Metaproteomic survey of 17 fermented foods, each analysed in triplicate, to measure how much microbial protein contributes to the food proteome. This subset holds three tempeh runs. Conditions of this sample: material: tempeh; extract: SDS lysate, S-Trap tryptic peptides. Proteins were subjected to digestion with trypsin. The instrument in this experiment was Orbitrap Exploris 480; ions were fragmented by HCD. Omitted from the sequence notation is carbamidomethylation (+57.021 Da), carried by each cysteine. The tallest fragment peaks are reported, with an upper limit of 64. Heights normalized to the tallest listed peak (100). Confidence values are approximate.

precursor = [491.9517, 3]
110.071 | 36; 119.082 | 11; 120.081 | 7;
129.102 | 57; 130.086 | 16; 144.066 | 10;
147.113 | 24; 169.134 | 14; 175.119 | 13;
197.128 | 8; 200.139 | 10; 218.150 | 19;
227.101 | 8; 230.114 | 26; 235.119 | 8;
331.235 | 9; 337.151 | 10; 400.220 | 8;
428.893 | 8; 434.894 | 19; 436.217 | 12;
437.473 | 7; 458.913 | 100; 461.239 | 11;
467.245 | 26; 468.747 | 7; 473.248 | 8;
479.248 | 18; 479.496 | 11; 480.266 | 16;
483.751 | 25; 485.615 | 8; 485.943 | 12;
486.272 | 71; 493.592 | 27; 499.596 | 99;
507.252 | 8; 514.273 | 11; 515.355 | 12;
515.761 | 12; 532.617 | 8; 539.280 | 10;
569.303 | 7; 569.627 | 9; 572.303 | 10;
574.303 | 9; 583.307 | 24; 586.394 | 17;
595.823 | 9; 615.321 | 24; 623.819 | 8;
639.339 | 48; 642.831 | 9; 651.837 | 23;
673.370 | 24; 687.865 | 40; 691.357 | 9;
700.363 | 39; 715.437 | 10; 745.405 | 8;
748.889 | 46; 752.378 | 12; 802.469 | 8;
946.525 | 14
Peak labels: 147.113 y1 +K, 218.150 y2 +A, 331.235 y3 +L, 515.355 y5 +AL, 586.394 y6 +A, 715.437 y7 +E, 802.469 y8 +S, 946.525 y10 +GS, 673.370 y14++, 515.761 b11++, 572.303 b12++ +L, 129.102 y1-H2O, 130.086 y1-NH3, 200.139 y2-H2O, 436.217 b9-NH3++, 507.252 b11-NH3++, 485.943 parent-H2O+++, 486.272 parent-NH3+++, 400.220 internal GDKV
Proposed sequence: KGDKVGSSEAALLAK, 0.90
PTMs: none | Monoisotopic mass: 1472.8199 Da | Bond coverage: 10 of 14 | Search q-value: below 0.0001 | Neutral mass: 1472.833 Da | Order taken from the database: G2-V5, G6-S7